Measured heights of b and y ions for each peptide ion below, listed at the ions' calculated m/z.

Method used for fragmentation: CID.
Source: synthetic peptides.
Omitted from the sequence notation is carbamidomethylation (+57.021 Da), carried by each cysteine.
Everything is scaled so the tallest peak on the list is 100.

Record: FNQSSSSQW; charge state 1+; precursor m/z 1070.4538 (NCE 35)
866.364 <100.0> "b8"
809.342 <21.0> "y7"
681.284 <20.0> "y6"
738.305 <18.0> "b7"
564.241 <12.0> "b5"
651.273 <12.0> "b6"
477.209 <10.0> "b4"
594.252 <9.0> "y5"
390.177 <6.0> "b3"
507.220 <3.0> "y4"
333.156 <2.0> "y2"

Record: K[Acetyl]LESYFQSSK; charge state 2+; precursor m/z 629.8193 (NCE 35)
975.442 <100.0> "y8"
846.399 <40.0> "y7"
284.197 <27.0> "b2"
413.239 <22.0> "b3"
596.304 <16.0> "y5"
759.367 <14.0> "y6"
321.177 <11.0> "y3"
938.462 <7.0> "b7"
1088.526 <7.0> "y9"
449.235 <6.0> "y4"
500.271 <5.0> "b4"
663.335 <3.0> "b5"
810.403 <3.0> "b6"
234.145 <2.0> "y2"
1025.494 <2.0> "b8"
1112.526 <2.0> "b9"

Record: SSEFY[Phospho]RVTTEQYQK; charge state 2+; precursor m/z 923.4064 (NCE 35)
1280.520 <100.0> "b10"
897.431 <85.0> "y7"
796.384 <72.0> "y6"
1408.578 <70.0> "b11"
850.313 <55.0> "b6"
949.382 <54.0> "b7"
695.336 <50.0> "y5"
1571.641 <47.0> "b12"
566.293 <46.0> "y4"
771.853 <42.0> "y11^2"
996.500 <34.0> "y8"
1050.429 <34.0> "b8"
438.235 <29.0> "y3"
1699.700 <29.0> "b13"
698.319 <15.0> "y10^2"
836.374 <15.0> "y12^2"
786.324 <13.0> "b12^2"
1152.601 <13.0> "y9"
1151.477 <12.0> "b9"
879.890 <11.0> "y13^2"
640.763 <9.0> "b10^2"
704.793 <9.0> "b11^2"
1395.630 <8.0> "y10"
275.171 <6.0> "y2"
694.212 <4.0> "b5"
525.718 <3.0> "b8^2"
1542.699 <3.0> "y11"
576.804 <2.0> "y9^2"

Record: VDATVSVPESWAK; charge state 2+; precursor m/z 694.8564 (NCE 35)
717.357 <100.0> "y6"
903.457 <87.0> "y8"
486.256 <19.0> "b5"
816.425 <19.0> "y7"
672.356 <18.0> "b7"
1002.525 <16.0> "y9"
387.187 <10.0> "b4"
573.288 <5.0> "b6"
1103.573 <5.0> "y10"
286.140 <3.0> "b3"
491.261 <3.0> "y4"
587.809 <3.0> "y11^2"
215.103 <2.0> "b2"
1174.610 <2.0> "y11"
218.150 <1.0> "y2"
404.229 <1.0> "y3"

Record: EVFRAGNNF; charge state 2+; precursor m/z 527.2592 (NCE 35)
825.400 <100.0> "y7"
678.332 <81.8> "y6"
444.720 <68.2> "b8^2"
280.129 <47.7> "y2"
451.194 <45.5> "y4"
229.118 <40.9> "b2"
413.204 <38.6> "y7^2"
166.086 <36.4> "y1"
394.172 <36.4> "y3"
774.389 <29.5> "b7"
603.325 <20.5> "b5"
660.346 <18.2> "b6"
888.432 <18.2> "b8"
376.187 <13.6> "b3"
330.677 <11.4> "b6^2"
339.670 <6.8> "y6^2"
532.288 <6.8> "b4"
462.738 <4.5> "y8^2"
387.698 <2.3> "b7^2"

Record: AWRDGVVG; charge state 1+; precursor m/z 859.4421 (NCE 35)
529.252 <100.0> "b4"
784.410 <82.0> "b7"
414.225 <37.0> "b3"
685.342 <32.0> "b6"
602.326 <17.0> "y6"
788.405 <12.0> "y7"
586.273 <10.0> "b5"
258.124 <8.0> "b2"
331.198 <1.0> "y4"

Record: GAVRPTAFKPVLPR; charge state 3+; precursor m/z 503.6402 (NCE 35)
581.377 <100.0> "y5"
800.441 <57.0> "b8"
291.672 <30.0> "b6^2"
582.336 <26.0> "b6"
928.536 <17.0> "b9"
653.373 <13.0> "b7"
385.256 <10.0> "y3"
484.324 <9.0> "y4"
355.240 <3.0> "y6^2"
384.235 <3.0> "b4"
513.298 <3.0> "b10^2"
272.172 <2.0> "y2"
400.724 <2.0> "b8^2"
464.772 <2.0> "b9^2"
563.343 <2.0> "y10^2"
690.927 <2.0> "y12^2"
709.472 <2.0> "y6"